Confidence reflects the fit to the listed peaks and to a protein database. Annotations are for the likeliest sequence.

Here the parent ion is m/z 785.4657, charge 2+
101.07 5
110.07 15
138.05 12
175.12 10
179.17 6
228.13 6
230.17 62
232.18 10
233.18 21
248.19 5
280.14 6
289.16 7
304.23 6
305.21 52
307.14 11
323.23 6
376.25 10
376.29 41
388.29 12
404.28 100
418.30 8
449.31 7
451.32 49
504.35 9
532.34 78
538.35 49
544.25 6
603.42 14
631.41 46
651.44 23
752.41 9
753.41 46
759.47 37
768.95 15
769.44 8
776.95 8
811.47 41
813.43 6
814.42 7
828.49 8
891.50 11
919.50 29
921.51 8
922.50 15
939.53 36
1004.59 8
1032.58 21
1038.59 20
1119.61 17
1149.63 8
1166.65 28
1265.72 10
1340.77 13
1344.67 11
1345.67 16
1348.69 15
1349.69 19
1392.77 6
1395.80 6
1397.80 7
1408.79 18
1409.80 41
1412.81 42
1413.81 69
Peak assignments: 451.32: y1, 538.35: y2, 651.44: y3, 811.47: y4, 939.53: y5, 1038.59: y6, 1166.65: y7, 404.28: b1, 532.34: b2, 631.41: b3, 759.47: b4, 919.50: b5, 1032.58: b6, 1119.61: b7, 921.51: y5-H2O, 922.50: y5-NH3, 1149.63: y7-NH3, 376.29: a1, 504.35: a2, 603.42: a3, 891.50: a5, 1004.59: a6, 776.95: precursor-NH3 2+, 228.13: int QV, 101.07: immonium Q, 305.21: tag ion
Top hit: (+304.21)-VQVQC(+57.02)LSK(+304.21), probability 0.99
Monoisotopic mass: 1568.9205 Da
Precursor mass error: -2.4 ppm
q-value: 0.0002
Source protein: Sortilin-related receptor (SORL1, Q92673)
Species: Homo sapiens
Order not fixed by the main ion series: none

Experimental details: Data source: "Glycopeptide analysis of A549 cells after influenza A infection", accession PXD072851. Recorded for this sample: organism: Homo sapiens; influenza A virus; strain: A549; material: cells; fraction: F13. The protein sample was treated with trypsin for digestion. Fragmentation: HCD.